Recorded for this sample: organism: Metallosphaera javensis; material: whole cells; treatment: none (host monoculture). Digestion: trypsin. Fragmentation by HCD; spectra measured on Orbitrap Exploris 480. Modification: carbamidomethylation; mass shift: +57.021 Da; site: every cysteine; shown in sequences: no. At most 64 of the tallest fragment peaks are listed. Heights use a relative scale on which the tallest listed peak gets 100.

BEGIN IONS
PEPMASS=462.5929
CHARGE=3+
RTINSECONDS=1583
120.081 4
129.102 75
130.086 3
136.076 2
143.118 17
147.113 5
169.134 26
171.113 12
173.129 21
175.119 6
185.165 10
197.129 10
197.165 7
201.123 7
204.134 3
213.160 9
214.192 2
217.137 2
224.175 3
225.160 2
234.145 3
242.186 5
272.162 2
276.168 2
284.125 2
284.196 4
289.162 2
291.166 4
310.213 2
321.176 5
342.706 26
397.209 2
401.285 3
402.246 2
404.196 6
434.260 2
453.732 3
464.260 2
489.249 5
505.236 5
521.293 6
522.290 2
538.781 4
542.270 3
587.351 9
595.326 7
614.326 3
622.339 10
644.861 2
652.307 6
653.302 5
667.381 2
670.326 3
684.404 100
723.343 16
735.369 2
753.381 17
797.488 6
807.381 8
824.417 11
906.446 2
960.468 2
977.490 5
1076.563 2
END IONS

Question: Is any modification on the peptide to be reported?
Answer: No reportable modification.

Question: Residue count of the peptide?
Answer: The peptide has 13 residues.

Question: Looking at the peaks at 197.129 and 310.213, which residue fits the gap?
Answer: Here the gap is 113.084, a match for leucine or isoleucine (L/I) with its residue mass of 113.084.

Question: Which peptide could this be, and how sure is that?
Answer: PVLVAVHQNHSGK
Confidence in the match: 0.99
Other contenders: none in contention

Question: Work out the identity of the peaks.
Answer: 129.102 y1-H2O, 169.134 a2, 197.129 b2, 807.381 y7, 595.326 y11^2, 652.307 y6-H2O, 404.196 y7^2, 147.113 y1, 653.302 y6-NH3, 489.249 y9^2, 977.490 y9, 538.781 y10^2, 284.196 int LVA, 291.166 y3, 670.326 y6, 453.732 y8^2, 130.086 y1-NH3, 204.134 y2, 542.270 y5, 906.446 y8, 310.213 b3, 644.861 y12^2, 960.468 y9-NH3, 1076.563 y10

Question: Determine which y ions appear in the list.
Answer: y1, y2, y3, y5, y6, y7, y8, y9, y10, y11 and y12.

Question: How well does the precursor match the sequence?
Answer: Theoretical m/z = 462.5931, thus error = -0.5 ppm.

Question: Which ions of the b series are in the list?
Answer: b2 and b3.